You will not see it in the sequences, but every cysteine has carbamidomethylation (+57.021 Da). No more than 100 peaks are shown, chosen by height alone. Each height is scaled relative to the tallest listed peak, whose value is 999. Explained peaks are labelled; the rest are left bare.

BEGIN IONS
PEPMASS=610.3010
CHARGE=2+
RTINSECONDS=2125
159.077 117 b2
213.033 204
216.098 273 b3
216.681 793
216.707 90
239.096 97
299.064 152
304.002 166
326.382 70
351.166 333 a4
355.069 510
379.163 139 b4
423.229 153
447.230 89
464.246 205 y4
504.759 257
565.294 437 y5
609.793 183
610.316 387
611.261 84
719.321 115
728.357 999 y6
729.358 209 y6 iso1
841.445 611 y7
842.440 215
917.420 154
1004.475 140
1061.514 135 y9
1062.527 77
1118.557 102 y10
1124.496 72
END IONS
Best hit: TGGYLYTTSTR, 99%
Formula: C53H82N14O19 | Calculated monoisotopic mass: 1218.5881 Da | Precursor mass error: -0.5 ppm | Matched intensity: 47% | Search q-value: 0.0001 | Source protein: Cytochrome c oxidase assembly factor 1 homolog isoform X1 (coa1, A0A8M6Z345) | Location: 92-102 | Neutral mass: 1218.587 Da | Order not shown by the fragments: T8-R11

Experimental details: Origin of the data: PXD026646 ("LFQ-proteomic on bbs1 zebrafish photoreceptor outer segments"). Species sampled: Danio rerio. Conditions of this sample: material: photoreceptor outer segments (retina); genotype: bbs1 knockout; time: adult, 5 months; extract: sucrose gradient enriched outer segments. The proteins had been digested by trypsin. Fragment spectra were generated by HCD and measured on Q Exactive HF.